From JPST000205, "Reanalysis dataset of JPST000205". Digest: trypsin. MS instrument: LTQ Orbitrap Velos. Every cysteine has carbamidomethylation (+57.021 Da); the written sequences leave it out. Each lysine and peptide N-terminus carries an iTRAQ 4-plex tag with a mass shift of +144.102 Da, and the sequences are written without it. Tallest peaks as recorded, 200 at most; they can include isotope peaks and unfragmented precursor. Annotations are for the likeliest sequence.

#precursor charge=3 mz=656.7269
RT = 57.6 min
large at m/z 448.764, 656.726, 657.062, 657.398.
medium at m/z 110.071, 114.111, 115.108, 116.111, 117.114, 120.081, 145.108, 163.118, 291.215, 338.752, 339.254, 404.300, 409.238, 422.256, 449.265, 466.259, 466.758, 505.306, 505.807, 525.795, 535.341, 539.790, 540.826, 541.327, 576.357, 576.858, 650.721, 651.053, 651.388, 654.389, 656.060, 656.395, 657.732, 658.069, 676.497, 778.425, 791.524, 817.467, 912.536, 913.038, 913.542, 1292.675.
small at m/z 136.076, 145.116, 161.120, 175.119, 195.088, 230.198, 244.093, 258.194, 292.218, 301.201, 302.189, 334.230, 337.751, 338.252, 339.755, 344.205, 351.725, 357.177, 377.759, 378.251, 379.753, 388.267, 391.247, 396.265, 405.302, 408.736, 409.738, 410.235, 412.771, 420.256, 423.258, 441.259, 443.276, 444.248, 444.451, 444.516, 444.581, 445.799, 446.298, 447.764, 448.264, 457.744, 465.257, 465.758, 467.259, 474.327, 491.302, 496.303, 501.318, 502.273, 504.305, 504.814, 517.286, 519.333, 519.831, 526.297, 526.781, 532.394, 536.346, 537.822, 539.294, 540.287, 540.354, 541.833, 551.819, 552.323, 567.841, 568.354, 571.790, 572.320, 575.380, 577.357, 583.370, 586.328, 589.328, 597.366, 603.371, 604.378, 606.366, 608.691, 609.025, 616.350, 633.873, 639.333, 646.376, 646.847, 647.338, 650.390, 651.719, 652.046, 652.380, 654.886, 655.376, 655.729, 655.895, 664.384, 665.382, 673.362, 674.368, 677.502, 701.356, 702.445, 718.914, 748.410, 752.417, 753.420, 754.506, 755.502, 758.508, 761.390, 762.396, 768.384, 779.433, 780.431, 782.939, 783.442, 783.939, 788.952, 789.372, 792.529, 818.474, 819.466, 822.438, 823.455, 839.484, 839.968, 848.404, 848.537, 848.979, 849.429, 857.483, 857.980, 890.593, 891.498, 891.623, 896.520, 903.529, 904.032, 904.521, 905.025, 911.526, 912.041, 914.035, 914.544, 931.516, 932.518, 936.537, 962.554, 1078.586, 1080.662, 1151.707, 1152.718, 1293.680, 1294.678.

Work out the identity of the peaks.
291.215 → y1 +K
404.300 → y2 +L
676.497 → y3 +K
338.752 → y3^2
791.524 → y4 +D
396.265 → y4^2
890.593 → y5 +V
445.799 → y5^2
519.333 → y6^2 +F
1151.707 → y7 +N
576.357 → y7^2
633.873 → y8^2 +D
474.327 → b2 +GK
603.371 → b3 +E
302.189 → b3^2
702.445 → b4 +V
351.725 → b4^2
817.467 → b5 +D
409.238 → b5^2
931.516 → b6 +N
466.259 → b6^2
1078.586 → b7 +F
539.790 → b7^2
589.328 → b8^2 +V
1292.675 → b9 +D
646.847 → b9^2
782.939 → b10^2 +K
839.484 → b11^2 +L
567.841 → y7-NH3^2
457.744 → b6-NH3^2
575.380 → a3
650.721 → prec-H2O^3
651.053 → prec-NH3^3
656.726 → prec^3
501.318 → internal KEV
120.081 → immonium F
114.111 → tag reporter
115.108 → tag reporter
116.111 → tag reporter
117.114 → tag reporter
292.218 → y1 isotope
339.254 → y3^2 isotope
339.755 → y3^2 2nd isotope
405.302 → y2 isotope
409.738 → b5^2 isotope
446.298 → y5^2 isotope
466.758 → b6^2 isotope
467.259 → b6^2 2nd isotope
519.831 → y6^2 isotope
540.287 → b7^2 isotope
576.858 → y7^2 isotope
577.357 → y7^2 2nd isotope
604.378 → b3 isotope
651.388 → prec-NH3^3 isotope
651.719 → prec-NH3^3 2nd isotope
657.062 → prec^3 isotope
657.398 → prec^3 2nd isotope
657.732 → prec^3 3rd isotope
677.502 → y3 isotope
783.442 → b10^2 isotope
783.939 → b10^2 2nd isotope
792.529 → y4 isotope
818.474 → b5 isotope
932.518 → b6 isotope
1152.718 → y7 isotope
1293.680 → b9 isotope
1294.678 → b9 2nd isotope

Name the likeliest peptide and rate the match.
GKEVDNFVDKLK (almost certain)
Apparently also in the isolation window: LHKNDIAINELMK (3+, m/z 657.72): y2 422.256, y3 535.341, y4 664.384, y5 778.425, b5 896.520, y7 962.554